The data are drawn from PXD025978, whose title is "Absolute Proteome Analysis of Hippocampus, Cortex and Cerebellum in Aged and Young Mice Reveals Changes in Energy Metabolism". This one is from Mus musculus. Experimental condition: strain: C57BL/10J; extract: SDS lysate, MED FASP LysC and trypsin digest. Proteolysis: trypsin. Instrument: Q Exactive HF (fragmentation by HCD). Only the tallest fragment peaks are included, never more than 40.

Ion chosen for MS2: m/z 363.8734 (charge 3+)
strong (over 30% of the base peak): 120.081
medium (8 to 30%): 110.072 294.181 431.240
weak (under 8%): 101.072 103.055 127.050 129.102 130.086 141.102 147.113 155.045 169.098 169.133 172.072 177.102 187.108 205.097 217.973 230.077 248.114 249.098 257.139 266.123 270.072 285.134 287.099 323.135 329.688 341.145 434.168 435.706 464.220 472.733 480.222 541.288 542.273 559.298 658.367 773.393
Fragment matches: -
Peptide call: no reliable match